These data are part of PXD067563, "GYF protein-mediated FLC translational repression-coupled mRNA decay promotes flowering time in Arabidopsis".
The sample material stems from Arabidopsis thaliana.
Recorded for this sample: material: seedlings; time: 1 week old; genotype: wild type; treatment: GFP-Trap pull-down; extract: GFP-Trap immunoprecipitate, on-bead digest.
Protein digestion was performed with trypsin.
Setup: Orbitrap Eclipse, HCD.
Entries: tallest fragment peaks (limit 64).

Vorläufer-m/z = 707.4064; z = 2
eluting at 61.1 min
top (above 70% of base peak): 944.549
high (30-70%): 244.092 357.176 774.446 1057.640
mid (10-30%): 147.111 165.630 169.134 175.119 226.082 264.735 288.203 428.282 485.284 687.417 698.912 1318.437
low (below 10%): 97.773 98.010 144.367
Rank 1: QDIIGLSGQTLLR
Probability correct: 99%
Next best: none close
PTMs: none; Intensity explained: 74%; Cleavages seen: 7 of 12; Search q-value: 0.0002; Protein match: (thale cress) hypothetical protein (AXX17_At3g07450, A0A384LA38); Precursor neutral mass: 1412.798 Da; Order taken from the database: Q1-D2, G5-L6, G8-L11
Identified fragments:
  175.119 y_1
  288.203 y_2
  687.417 y_6
  774.446 y_7
  944.549 y_9
  1057.640 y_10
  244.092 b_2
  357.176 b_3
  226.082 b_2-18